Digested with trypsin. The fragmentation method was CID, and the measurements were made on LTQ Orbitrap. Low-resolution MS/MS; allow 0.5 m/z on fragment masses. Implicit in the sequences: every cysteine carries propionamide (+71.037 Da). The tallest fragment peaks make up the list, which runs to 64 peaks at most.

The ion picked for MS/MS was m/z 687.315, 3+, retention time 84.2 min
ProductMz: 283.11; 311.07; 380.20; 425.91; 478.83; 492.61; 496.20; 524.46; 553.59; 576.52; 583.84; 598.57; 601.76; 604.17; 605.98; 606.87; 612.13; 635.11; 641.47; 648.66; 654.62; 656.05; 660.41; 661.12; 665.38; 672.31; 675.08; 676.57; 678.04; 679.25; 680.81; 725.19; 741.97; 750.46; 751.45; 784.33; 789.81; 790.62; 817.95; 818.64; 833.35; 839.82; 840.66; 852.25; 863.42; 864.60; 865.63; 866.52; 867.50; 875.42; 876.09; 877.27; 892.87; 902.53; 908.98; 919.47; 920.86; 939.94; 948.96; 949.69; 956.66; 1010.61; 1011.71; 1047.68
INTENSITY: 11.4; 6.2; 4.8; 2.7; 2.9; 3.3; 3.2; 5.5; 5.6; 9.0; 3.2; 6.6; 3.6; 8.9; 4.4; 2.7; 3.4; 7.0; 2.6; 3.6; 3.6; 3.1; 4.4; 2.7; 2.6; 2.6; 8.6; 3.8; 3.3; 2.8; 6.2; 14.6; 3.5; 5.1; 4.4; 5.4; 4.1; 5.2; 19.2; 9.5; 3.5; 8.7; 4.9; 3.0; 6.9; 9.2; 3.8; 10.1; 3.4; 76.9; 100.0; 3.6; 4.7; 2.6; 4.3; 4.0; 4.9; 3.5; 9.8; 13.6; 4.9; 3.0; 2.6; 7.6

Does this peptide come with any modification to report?
No reportable modification.

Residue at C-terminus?
R, that is, arginine.

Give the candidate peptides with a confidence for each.
YFDGEELTEDEIHHGIR
Probability: 0.99

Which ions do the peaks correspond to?
283.11 is a2 | 311.07 is b2 | 604.17 is y10²⁺ | 612.13 is b5 | 660.41 is y11²⁺ | 725.19 is y12²⁺ | 817.95 is y14²⁺ | 866.52 is y15-H2O²⁺ | 875.42 is y15²⁺ | 948.96 is y16²⁺

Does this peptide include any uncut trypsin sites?
Missed cleavages: none.